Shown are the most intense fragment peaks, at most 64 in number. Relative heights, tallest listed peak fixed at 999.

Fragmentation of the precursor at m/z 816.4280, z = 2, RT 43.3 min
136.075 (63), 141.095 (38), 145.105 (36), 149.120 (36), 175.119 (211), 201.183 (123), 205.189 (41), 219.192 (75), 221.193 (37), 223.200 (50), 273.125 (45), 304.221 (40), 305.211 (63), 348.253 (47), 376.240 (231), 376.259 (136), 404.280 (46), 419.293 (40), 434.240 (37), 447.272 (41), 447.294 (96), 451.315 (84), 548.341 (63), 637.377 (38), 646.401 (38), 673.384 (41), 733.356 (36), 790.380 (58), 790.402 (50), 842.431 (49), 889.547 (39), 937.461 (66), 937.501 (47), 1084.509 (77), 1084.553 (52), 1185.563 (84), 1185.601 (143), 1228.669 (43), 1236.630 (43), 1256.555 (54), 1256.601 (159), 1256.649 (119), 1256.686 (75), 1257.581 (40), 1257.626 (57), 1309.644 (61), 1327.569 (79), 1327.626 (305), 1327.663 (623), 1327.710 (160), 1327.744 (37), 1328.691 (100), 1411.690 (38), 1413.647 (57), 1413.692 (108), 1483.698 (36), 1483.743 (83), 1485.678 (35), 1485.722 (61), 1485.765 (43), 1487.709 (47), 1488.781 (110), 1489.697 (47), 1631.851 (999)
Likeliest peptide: (itraq8)-AATFFGC(cam)IGIDR (99%)
Modified residues: an iTRAQ 8-plex tag on the N-terminus and carbamidomethylation on C7
Formula: C66[13C]7H114N19[15N]O20S
Mass error: -1.8 ppm
Intensity explained: 36%
Bonds covered: 7 of 11
Protein: Adenosine kinase (ADK, A0ABI8A0C3)
Location: 129-140
Observed mass: 1630.841 Da
Order not fixed by the main ion series: C7-D11
Ion assignments:
175.12 y1
305.21 tag ion
348.25 a1
376.24 b1
419.29 a2
447.29 b2
548.34 b3
733.36 y6
790.38 y7
937.46 y8
1084.51 y9
1185.56 y10
1256.60 y11
1631.85 p

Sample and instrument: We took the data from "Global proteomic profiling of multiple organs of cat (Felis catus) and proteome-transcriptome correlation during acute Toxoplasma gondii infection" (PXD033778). Sampled organism(s): Felis catus. Recorded for this sample: time: 7 days post-infection. Protein cleavage by trypsin. Data were collected on TripleTOF 5600.